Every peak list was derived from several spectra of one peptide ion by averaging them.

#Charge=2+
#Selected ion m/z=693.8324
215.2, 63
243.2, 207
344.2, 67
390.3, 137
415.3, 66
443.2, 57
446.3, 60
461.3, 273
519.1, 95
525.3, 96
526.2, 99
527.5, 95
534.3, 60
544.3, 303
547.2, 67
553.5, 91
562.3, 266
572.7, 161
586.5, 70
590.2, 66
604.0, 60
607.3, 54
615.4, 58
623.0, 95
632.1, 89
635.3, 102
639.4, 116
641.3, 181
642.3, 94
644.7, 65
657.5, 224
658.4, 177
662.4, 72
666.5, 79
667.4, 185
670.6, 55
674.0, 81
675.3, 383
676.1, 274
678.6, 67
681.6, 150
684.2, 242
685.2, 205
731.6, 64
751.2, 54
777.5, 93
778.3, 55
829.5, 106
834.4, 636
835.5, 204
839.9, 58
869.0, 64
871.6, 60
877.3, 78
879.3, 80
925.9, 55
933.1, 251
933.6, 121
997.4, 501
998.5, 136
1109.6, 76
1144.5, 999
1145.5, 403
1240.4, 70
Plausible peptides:
1. IEFYGDDTWLK [99%]
Formula: C66H91N13O20; Matched intensity: 42%; Protein's organism: Schizosaccharomyces pombe; Residues whose order the peaks leave open: I1-E2, W9-L10
Fragment ions:
* 215.2 = a2
* 243.2 = b2
* 390.3 = b3
* 446.3 = y3
* 525.3 = a4
* 547.2 = y4
* 553.5 = b4
* 572.7 = y9++
* 662.4 = y5
* 777.5 = y6
* 834.4 = y7
* 835.5 = y7 13C
* 997.4 = y8
* 998.5 = y8 13C
* 1109.6 = b9-H2O
* 1144.5 = y9
* 1145.5 = y9 13C
* 1240.4 = b10

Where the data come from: Origin (species): Schizosaccharomyces pombe. Fragmentation was done with CID. Fragments were measured at unit resolution, so match them within 0.5 m/z.